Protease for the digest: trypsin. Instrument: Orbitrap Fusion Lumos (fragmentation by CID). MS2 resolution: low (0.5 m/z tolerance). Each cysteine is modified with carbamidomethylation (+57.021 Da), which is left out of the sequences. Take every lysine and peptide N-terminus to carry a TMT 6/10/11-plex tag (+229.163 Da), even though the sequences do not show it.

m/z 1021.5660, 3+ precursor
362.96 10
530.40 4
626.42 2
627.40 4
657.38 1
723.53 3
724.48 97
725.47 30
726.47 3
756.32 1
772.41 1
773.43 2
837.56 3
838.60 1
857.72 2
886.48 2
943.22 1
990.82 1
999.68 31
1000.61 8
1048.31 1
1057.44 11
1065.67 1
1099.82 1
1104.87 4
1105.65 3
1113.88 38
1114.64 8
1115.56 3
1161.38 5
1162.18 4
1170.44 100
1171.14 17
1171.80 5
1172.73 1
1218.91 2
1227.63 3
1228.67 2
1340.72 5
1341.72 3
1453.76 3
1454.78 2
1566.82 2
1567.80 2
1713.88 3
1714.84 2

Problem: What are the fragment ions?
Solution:
362.96  y5^2+
530.40  y3
627.40  y4
657.38  b4
724.48  y5
725.47  y5 isotope
772.41  b5
837.56  y6
838.60  y6 isotope
886.48  b7
999.68  b17^2+
1057.44  b18^2+
1065.67  y8
1113.88  b19^2+
1161.38  b20-H2O^2+
1170.44  b20^2+
1453.76  b12
1454.78  b12 isotope
1566.82  b13
1713.88  b14
1714.84  b14 isotope

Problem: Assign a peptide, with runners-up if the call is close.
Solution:
  QEGLDGGLPEEVLFGNLDLLPPPGK (very high)

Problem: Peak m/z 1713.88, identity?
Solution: m/z 1713.88 corresponds to b14, i.e. the first 14 residues (QEGLDGGLPEEVLF), charge 1+.